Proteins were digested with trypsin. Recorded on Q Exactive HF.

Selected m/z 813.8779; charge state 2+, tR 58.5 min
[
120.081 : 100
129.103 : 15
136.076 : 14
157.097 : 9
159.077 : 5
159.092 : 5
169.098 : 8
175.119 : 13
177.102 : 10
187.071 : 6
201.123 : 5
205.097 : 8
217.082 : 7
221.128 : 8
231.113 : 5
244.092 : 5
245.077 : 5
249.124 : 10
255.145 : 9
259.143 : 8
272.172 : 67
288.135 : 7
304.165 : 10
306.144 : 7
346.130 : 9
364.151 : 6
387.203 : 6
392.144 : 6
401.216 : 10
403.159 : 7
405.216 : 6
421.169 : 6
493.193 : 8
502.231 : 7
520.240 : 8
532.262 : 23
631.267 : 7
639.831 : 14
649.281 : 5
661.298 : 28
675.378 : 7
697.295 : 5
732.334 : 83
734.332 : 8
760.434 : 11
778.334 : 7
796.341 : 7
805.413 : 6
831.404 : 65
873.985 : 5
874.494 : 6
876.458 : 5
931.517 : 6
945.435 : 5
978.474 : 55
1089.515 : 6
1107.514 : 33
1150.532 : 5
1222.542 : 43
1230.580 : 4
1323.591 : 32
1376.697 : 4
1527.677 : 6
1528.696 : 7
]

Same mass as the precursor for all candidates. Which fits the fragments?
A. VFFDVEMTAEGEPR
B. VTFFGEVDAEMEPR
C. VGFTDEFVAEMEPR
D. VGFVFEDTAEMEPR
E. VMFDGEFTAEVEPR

Answer C: VGFTDEFVAEMEPR.

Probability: 99%
Assignments: 175.119 y1 | 272.172 y2 | 401.216 y3 | 661.298 y5 | 732.334 y6 | 831.404 y7 | 978.474 y8 | 1107.514 y9 | 1222.542 y10 | 1323.591 y11 | 1527.677 y13 | 157.097 b2 | 304.165 b3 | 405.216 b4 | 520.240 b5 | 649.281 b6 | 255.145 y2-NH3 | 387.203 b4-H2O | 502.231 b5-H2O | 631.267 b6-H2O | 778.334 b7-H2O | 129.103 a2 | 177.102 GF-CO internal | 205.097 GF internal | 217.082 TD internal | 221.128 FT-CO internal | 231.113 FT-H2O internal | 245.077 DE internal | 249.124 FT internal | 288.135 GFT-H2O internal | 306.144 GFT internal | 364.151 FTD internal | 392.144 DEF internal | 421.169 GFTD internal | 493.193 FTDE internal | 120.081 imm(F)